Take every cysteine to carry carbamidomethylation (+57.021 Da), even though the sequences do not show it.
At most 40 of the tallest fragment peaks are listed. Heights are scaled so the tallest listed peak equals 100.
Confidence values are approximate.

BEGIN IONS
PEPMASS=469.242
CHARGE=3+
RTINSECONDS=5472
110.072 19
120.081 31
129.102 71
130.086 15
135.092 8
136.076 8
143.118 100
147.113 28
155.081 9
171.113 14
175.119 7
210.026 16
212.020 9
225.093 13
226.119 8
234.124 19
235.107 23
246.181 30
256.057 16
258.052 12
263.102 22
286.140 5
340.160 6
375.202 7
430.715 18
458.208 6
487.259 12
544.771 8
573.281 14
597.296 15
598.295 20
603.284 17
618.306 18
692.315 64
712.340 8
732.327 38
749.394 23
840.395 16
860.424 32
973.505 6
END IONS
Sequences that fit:
1. GIDFLKENENAR 99%
PTMs: none | Share of listed intensity explained: 37% | Cleavages seen: 7 of 11 | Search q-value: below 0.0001 | Measured neutral mass: 1404.704 Da | Residues the ladder does not order: G1-I2, N8-A11
Fragment matches: [(120.081, "imm F"), (143.118, "a2"), (171.113, "b2"), (175.119, "y1"), (286.140, "b3"), (430.715, "y7++"), (487.259, "y8++"), (603.284, "y5"), (618.306, "y10++"), (732.327, "y6"), (860.424, "y7"), (973.505, "y8")]

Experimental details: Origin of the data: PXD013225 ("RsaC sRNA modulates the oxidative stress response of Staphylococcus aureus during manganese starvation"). Organism(s): Staphylococcus aureus. Conditions of this sample: material: cytoplasmic proteins; method: label-free nanoLC-MS/MS. Digest: trypsin.